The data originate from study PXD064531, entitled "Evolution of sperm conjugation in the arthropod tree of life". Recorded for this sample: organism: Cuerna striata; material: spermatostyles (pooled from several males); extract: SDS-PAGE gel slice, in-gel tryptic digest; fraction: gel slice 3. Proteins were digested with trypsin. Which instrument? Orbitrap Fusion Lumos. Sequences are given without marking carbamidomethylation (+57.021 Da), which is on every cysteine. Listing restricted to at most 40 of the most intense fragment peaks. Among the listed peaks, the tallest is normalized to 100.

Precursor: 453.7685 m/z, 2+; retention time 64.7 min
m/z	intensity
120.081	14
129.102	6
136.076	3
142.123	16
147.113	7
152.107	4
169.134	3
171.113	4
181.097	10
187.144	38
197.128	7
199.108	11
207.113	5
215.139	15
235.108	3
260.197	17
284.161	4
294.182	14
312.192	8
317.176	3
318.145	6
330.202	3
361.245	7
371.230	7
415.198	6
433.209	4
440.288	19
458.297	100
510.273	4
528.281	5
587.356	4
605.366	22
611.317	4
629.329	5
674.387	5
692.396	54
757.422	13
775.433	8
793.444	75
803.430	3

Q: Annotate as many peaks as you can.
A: 120.081 is F immonium, 129.102 is y1-H2O, 147.113 is y1, 171.113 is internal PT-CO, 181.097 is internal PT-H2O, 187.144 is a2, 197.128 is b2-H2O, 199.108 is internal PT, 207.113 is internal SF-CO, 215.139 is b2, 235.108 is internal SF, 260.197 is y2, 284.161 is b3-H2O, 294.182 is y5-H2O^2+, 312.192 is internal PTL, 361.245 is y3, 433.209 is internal TSFP, 440.288 is y4-H2O, 458.297 is y4, 528.281 is b5-H2O, 587.356 is y5-H2O, 605.366 is y5, 629.329 is b6-H2O, 674.387 is y6-H2O, 692.396 is y6, 775.433 is y7-H2O, 793.444 is y7

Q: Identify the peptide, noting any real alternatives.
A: ITSFPTLK - 99%

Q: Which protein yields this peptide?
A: protein disulfide-isomerase (g.27570, A0A1B6G600, Cuerna arida), residues 169 to 176.

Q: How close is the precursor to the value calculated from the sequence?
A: The deviation from the calculated m/z of 453.7684 is +0.3 ppm.

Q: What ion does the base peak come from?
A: m/z 458.297 is due to y4, that is, the last 4 residues (PTLK), charge 1+.

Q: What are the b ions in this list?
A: b2.